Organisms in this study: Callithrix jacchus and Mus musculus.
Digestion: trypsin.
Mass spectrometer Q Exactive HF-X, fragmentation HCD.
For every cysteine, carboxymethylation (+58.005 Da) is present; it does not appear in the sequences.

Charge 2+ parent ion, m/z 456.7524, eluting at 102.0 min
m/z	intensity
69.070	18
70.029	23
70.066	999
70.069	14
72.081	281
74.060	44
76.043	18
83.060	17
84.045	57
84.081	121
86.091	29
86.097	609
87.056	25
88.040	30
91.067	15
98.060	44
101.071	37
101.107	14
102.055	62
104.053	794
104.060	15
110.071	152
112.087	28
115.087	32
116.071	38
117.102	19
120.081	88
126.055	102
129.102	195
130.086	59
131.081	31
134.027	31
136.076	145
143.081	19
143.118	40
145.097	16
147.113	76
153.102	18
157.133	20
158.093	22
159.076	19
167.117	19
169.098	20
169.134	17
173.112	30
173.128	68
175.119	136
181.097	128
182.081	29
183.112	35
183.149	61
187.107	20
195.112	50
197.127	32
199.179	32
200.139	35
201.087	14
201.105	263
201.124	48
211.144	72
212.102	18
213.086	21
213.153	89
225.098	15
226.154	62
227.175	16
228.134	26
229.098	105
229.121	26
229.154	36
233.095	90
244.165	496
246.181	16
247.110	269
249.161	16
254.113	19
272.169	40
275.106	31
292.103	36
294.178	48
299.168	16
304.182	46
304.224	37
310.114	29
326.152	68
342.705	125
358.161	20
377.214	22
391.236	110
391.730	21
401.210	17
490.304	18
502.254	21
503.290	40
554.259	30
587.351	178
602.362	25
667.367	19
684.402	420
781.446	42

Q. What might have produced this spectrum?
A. MPPPLTTR (confidence 0.99)

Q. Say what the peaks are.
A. {"70.066": "Imm-P", "74.060": "Imm-T", "86.097": "Imm-L/I", "104.053": "Imm-M", "112.087": "Imm-R-NH3", "158.093": "y1-NH3", "167.117": "PP-CO internal", "175.119": "y1", "183.149": "PL-CO internal", "195.112": "PP internal", "201.105": "a2", "211.144": "PL internal", "229.098": "b2", "294.178": "y5²⁺", "326.152": "b3", "342.705": "y6²⁺", "377.214": "y3", "587.351": "y5", "684.402": "y6"}

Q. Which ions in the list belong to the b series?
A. b2 and b3.

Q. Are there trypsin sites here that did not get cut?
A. No, none.